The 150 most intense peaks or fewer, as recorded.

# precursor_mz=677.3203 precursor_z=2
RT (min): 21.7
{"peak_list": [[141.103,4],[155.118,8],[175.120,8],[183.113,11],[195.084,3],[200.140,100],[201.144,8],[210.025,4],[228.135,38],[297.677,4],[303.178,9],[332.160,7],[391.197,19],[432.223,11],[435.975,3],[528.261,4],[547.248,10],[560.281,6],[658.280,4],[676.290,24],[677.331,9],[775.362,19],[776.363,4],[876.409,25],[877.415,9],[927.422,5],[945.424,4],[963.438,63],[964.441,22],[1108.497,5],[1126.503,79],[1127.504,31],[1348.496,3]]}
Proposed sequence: NLYSTVEDEQR
Confidence: 0.99
PTMs: none | Molecular formula: C56H88N16O23 | Monoisotopic mass: 1352.6208 Da | Mass error: +3.9 ppm | Share of listed intensity explained: 83% | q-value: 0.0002 | Precursor neutral mass: 1352.626 Da | Stretches of unproven order: N1-L2, V6-E7
Assignments:
200.140: a2
1126.503: y9
963.438: y8
228.135: b2
1127.504: y9 isotope
876.409: y7
964.441: y8 isotope
775.362: y6
391.197: b3
432.223: y3
547.248: y4
877.415: y7 isotope
303.178: y2
201.144: a2 isotope
175.120: y1
1108.497: y9-18
776.363: y6 isotope
658.280: y5-18
945.424: y8-18

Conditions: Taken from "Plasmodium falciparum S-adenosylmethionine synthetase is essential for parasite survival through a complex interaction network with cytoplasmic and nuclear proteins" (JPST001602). Conditions of this sample: organism: Plasmodium falciparum; strain: NF54; extract: streptavidin pull-down of biotinylated proteins; method: nanoLC-MS/MS Orbitrap Exploris 480 DDA positive mode. Proteins were proteolysed with trypsin. Tandem mass spectra were obtained by HCD.